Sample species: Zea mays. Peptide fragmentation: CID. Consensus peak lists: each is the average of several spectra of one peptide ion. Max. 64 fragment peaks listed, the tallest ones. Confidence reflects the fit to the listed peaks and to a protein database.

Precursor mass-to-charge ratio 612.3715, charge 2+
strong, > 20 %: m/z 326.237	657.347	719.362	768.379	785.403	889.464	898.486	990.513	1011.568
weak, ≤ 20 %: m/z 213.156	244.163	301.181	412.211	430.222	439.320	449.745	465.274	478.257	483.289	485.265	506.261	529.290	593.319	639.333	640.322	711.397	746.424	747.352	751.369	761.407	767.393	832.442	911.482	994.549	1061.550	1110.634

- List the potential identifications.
  IVLLQQVEGPK
Confidence: 0.99

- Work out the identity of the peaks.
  [(213.156, "b2"), (244.163, "y2"), (301.181, "y3"), (326.237, "b3"), (412.211, "y4-H2O"), (430.222, "y4"), (439.320, "b4"), (449.745, "y8^2+"), (483.289, "internal LLQQ"), (529.290, "y5"), (639.333, "y6-H2O"), (640.322, "y6-NH3"), (657.347, "y6"), (767.393, "y7-H2O"), (768.379, "y7-NH3"), (785.403, "y7"), (898.486, "y8"), (994.549, "y9-NH3"), (1011.568, "y9"), (1110.634, "y10")]

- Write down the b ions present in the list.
  b2, b3 and b4.

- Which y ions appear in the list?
  y2, y3, y4, y5, y6, y7, y8, y9 and y10.

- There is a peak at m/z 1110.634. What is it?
  The ion y10 accounts for m/z 1110.634: the last 10 residues (VLLQQVEGPK), charge 1+.